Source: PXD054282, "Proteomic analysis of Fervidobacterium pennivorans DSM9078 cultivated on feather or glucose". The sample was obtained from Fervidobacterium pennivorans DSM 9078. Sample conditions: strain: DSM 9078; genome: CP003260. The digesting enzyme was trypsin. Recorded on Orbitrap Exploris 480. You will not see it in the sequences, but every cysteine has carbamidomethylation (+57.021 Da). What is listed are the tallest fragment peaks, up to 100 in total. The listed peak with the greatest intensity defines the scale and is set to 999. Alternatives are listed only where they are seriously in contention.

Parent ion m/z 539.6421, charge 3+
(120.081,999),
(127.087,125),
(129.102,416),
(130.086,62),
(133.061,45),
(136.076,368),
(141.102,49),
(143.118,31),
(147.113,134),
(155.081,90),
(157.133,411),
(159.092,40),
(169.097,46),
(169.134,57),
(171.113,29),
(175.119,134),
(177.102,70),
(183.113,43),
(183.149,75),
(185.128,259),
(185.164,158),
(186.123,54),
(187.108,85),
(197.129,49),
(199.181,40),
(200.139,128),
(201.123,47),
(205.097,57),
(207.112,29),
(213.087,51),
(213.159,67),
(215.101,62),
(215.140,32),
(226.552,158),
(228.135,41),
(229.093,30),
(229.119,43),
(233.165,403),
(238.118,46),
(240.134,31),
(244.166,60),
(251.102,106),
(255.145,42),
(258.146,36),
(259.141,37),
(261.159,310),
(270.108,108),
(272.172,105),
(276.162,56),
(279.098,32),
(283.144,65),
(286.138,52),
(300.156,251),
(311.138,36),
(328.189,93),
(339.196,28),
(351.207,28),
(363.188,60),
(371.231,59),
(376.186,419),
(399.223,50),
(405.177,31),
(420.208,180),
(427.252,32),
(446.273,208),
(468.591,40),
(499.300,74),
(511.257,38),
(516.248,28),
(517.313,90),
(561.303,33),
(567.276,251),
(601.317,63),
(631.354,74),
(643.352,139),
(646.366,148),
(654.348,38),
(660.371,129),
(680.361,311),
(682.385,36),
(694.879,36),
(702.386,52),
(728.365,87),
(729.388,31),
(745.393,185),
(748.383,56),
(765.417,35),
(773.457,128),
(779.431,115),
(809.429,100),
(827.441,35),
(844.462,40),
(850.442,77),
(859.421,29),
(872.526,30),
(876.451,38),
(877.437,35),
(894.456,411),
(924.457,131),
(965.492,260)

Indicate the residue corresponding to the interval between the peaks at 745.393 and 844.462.
The spacing of 99.069 matches valine (V), whose residue mass is 99.068.

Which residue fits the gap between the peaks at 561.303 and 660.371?
Observed difference: 99.068. Matching residue: valine (V). Residue mass: 99.068.

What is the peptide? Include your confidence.
FGKIDVLVNNAGITR
Conf.: high, 99%

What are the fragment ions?
120.081 [Imm-F]; 175.119 [y1]; 177.102 [a2]; 186.123 [y3-H2O^2+]; 205.097 [b2]; 259.141 [y2-NH3]; 276.162 [y2]; 328.189 [IDV internal]; 446.273 [b4]; 499.300 [y5-H2O]; 517.313 [y5]; 561.303 [b5]; 631.354 [y6]; 643.352 [b6-NH3]; 660.371 [b6]; 728.365 [y7-NH3]; 745.393 [y7]; 773.457 [b7]; 827.441 [y8-NH3]; 844.462 [y8]; 872.526 [b8]
Probably co-isolated: LADVLFGSEK, 2+, precursor 539.79. Ions: 147.113 [y1]; 185.128 [b2]; 300.156 [b3]; 363.188 [y3]; 399.223 [b4]; 420.208 [y4]; 567.276 [y5]; 680.361 [y6]; 779.431 [y7]; 894.456 [y8]; 965.492 [y9]